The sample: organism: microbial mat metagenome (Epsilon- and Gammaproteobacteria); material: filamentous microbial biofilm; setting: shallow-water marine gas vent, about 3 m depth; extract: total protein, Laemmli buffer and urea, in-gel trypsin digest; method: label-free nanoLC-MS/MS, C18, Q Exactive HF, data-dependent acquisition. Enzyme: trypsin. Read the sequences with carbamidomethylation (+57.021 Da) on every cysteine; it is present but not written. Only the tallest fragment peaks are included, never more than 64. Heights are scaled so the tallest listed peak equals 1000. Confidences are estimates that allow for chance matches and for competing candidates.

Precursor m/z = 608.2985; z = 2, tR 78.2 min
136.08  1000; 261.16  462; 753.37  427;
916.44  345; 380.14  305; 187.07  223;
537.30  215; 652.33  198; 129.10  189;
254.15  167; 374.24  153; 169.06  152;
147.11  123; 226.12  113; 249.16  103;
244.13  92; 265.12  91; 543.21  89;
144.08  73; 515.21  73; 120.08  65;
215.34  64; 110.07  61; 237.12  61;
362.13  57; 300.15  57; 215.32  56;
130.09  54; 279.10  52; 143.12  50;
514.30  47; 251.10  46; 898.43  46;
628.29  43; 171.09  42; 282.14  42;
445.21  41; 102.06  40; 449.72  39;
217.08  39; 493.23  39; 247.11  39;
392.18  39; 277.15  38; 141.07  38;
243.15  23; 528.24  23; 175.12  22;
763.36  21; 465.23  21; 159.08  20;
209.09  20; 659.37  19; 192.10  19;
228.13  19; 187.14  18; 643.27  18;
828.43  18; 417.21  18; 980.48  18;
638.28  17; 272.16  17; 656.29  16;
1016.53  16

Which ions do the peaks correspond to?
immonium Y at 136.08; y2 at 261.16; y6 at 753.37; y7 at 916.44; internal YTD at 380.14; b2 at 187.07; y4 at 537.30; y5 at 652.33; y1-H2O at 129.10; y3 at 374.24; b2-H2O at 169.06; y1 at 147.11; internal IY-CO at 249.16; y2-NH3 at 244.13; internal YT at 265.12; internal YTDY at 543.21; internal YT-CO at 237.12; internal YTD-H2O at 362.13; b3 at 300.15; y1-NH3 at 130.09; internal DY at 279.10; internal DY-CO at 251.10; y7-H2O at 898.43; b3-H2O at 282.14; b4-H2O at 445.21; a1 at 102.06; y7-H2O++ at 449.72; internal TD at 217.08; internal IYTD at 493.23; internal YT-H2O at 247.11; internal DYI at 392.18; internal IY at 277.15; y2-H2O at 243.15; a2 at 159.08; internal IN at 228.13; a3 at 272.16

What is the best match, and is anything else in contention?
EGIYTDYINK (prob. 0.99)